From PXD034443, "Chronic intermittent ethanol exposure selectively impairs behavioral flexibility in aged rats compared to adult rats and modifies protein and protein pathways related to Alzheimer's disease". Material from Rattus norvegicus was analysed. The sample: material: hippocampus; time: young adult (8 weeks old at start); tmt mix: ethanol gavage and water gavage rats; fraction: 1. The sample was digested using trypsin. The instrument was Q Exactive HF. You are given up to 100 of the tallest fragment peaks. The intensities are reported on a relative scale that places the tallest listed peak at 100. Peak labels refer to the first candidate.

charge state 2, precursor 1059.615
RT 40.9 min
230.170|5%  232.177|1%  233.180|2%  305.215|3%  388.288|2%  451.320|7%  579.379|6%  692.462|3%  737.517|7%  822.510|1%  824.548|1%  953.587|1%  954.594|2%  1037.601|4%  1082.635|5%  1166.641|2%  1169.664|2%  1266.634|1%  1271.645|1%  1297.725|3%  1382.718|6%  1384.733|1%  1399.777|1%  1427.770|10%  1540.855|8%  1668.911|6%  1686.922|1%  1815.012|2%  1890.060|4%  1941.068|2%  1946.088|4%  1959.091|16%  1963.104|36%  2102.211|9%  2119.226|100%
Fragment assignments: 451.320: y(1) | 737.517: b(1) | 579.379: y(2) | 1082.635: b(4) | 1297.725: b(6) | 692.462: y(3) | 305.215: tag ion | 1169.664: b(5) | 824.548: b(2) | 953.587: b(3)
Best candidate: [TMTpro]-K[TMTpro]SEESQEIQK[TMTpro], 0.90
Modifications: a TMTpro tag on the N-terminus, a TMTpro tag on K1 and a TMTpro tag on K10 | Chemical formula: C73[13C]21H159N17[15N]6O30 | Theoretical neutral mass: 2117.2150 Da | Backbone bonds with an ion: 9 of 9 | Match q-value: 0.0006 | Protein: Rho-associated protein kinase 2 (Rock2, Q62868) | Residues: 438-447 | Stretches of unproven order: none